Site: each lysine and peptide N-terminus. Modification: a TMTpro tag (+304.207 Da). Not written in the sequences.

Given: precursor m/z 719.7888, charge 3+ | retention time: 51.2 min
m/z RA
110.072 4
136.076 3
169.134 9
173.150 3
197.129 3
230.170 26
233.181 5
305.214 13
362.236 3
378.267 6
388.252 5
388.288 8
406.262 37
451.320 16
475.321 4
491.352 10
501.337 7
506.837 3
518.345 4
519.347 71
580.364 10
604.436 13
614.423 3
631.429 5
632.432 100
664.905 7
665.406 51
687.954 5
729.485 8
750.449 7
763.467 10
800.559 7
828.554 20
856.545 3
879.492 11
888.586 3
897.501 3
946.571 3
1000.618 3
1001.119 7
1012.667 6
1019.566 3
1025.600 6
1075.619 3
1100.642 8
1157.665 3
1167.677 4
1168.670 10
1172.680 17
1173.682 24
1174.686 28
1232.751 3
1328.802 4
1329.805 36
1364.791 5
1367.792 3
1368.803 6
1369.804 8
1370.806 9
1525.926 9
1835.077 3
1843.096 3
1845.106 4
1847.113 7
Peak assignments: imm Y (136.076); internal PV-CO (169.134); internal PV (197.129); intact tag (305.214); a1 (378.267); b1 (406.262); y1 (451.320); a2 (491.352); b2-H2O (501.337); y3 2+ (506.837); b2 (519.347); y2 (580.364); a3 (604.436); b3-H2O (614.423); b3 (632.432); y6 2+ (665.406); b4 (729.485); internal PGYK (750.449); y8 2+ (763.467); a5 (800.559); b5 (828.554); internal PGYKE (879.492); internal PVPGYK (946.571); y3 (1012.667); y5 (1232.751); y6 (1329.805); y8 (1525.926)
Leading candidate: TLLPVPGYKEK (99%)
PTMs: only the fixed ones
Calculated mass: 2156.3391 Da
Matched intensity: 65%
Protein match: Valine--tRNA ligase (Vars1, Q9Z1Q9)
Location: 498-508
Organism: Mus musculus
Observed mass: 2156.345 Da
Stretches of unproven order: G7-Y8

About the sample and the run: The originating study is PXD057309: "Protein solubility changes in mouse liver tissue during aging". The sample originates from Mus musculus. The study examines how protein solubility changes in mouse liver with age, profiling soluble and insoluble (insolubilome) protein fractions. Liver tissue fractions from mice of different ages were TMT 18-plex labelled, pooled and fractionated, so each run holds all conditions. The digesting enzyme was trypsin. Instrument used: Orbitrap Exploris 480. Fragmentation used: HCD.